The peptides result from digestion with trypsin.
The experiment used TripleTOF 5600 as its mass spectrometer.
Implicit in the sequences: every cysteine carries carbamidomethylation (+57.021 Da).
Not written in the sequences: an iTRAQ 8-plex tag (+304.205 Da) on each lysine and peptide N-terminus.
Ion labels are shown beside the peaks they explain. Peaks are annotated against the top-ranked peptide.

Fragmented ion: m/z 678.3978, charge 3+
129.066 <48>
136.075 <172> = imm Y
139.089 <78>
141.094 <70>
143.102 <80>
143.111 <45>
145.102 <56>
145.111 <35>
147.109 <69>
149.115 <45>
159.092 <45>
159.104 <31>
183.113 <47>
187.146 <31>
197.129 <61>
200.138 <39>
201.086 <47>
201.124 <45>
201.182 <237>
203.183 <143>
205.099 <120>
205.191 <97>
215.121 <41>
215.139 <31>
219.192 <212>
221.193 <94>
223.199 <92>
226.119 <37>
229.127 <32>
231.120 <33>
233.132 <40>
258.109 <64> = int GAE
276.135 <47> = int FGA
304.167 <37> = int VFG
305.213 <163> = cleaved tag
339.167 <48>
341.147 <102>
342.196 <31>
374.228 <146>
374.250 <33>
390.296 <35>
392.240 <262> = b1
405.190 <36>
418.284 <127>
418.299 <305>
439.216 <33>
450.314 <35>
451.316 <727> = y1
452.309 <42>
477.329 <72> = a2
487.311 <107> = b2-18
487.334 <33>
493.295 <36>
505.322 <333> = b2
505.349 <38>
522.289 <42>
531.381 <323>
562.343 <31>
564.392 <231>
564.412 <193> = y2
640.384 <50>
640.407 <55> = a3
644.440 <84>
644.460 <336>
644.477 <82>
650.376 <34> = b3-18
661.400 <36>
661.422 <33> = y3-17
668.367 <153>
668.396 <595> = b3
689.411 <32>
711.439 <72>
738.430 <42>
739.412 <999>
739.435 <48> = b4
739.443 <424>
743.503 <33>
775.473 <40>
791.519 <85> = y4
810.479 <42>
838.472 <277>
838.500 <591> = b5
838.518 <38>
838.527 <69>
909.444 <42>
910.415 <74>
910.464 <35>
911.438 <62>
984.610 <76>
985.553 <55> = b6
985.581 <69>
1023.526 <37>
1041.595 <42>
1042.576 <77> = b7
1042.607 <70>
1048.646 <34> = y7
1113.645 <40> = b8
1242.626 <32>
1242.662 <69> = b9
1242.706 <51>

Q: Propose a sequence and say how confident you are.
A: SIYAVFGAEINLK (prob. 0.99)

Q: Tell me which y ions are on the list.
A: y1, y2, y4 and y7.

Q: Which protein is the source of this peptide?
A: Platelet glycoprotein 4 (CD36, A0ABI7XZM5), residues 274 to 286.

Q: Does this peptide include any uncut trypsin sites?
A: No.